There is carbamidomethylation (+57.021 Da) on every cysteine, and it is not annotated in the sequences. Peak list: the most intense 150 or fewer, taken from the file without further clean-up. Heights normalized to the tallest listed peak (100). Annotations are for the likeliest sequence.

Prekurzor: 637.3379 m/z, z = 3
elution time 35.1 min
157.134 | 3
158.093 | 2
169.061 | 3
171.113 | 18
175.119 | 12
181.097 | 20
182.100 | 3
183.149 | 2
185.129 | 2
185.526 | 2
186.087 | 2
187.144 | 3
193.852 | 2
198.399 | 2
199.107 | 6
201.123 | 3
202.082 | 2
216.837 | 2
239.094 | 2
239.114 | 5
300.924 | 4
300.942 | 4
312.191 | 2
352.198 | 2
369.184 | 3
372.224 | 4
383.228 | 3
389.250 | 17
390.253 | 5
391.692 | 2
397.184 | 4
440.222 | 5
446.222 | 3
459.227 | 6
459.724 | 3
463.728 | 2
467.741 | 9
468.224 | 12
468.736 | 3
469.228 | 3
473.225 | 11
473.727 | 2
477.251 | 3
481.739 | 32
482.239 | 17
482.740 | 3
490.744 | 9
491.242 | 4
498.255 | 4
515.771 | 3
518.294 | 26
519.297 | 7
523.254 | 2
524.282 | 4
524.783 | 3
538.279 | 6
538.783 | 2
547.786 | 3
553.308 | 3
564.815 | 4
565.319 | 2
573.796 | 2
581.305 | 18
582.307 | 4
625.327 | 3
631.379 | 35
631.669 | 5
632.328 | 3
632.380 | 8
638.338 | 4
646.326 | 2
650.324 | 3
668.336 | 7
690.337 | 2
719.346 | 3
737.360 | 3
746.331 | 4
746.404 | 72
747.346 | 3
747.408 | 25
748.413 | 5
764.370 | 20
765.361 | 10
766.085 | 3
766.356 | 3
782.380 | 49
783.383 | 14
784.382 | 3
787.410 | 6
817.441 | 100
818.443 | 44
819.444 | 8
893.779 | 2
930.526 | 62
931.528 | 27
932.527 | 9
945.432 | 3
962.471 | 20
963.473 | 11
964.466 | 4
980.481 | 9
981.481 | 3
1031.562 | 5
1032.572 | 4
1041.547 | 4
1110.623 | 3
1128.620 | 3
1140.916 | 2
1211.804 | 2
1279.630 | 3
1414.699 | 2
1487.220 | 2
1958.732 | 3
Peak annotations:
y1	175.119
y2	389.250
y3	518.294
y4	631.379
y5	746.404
y6	817.441
y7	930.526
y9	1128.620
y9^2	564.815
b4	397.184
b5	468.224
b6	581.305
b7	668.336
b8	782.380
b8^2	391.692
b9^2	440.222
b10	980.481
b10^2	490.744
b13	1279.630
y1-NH3	158.093
y2-NH3	372.224
y9-H2O	1110.623
b7-H2O	650.324
b8-H2O	764.370
b10-H2O	962.471
b10-H2O^2	481.739
b11-H2O^2	538.279
b12-H2O^2	573.796
a6	553.308
prec-NH3^3	631.669
int AI-CO	157.134
int PT-CO	171.113
int PT-H2O	181.097
int AI	185.129
int PT	199.107
int IS	201.123
int SN	202.082
int TH	239.114
int PTL	312.191
int PTLA	383.228
int PTLAD	498.255
int PT-H2O M+1	182.100
y2 M+1	390.253
b5 M+1	469.228
b10-H2O^2 M+1	482.239
b10-H2O^2 M+2	482.740
b10^2 M+1	491.242
y3 M+1	519.297
b11-H2O^2 M+1	538.783
y9^2 M+1	565.319
b6 M+1	582.307
y4 M+1	632.380
y5 M+1	747.408
y5 M+2	748.413
b8 M+1	783.383
b8 M+2	784.382
y6 M+1	818.443
y6 M+2	819.444
y7 M+1	931.528
y7 M+2	932.527
b10-H2O M+1	963.473
b10 M+1	981.481
Hits:
  ASTHAISNPTLADIEK(hib)R	probable, 90%
Calculated mass: 1908.9905 Da
Matched intensity: 83%
Precursor neutral mass: 1908.992 Da

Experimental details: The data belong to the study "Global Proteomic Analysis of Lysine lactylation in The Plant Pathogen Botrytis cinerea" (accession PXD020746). Mycelia grown in YEPD, lysed in urea buffer, TCA/acetone precipitated, trypsin digested, high-pH reverse-phase fractionated, anti-lactyllysine immunoaffinity enriched; nanoLC C18 reversed-phase, Q Exactive Orbitrap data-dependent MS/MS. Experimental condition: organism: Botrytis cinerea; strain: B05.10; material: mycelium; genotype: wild type; medium: YEPD; extract: anti-lactyllysine enriched tryptic peptides. Peptides were generated by digestion with trypsin. For these measurements the instrument was Q Exactive HF and fragmentation was done by HCD.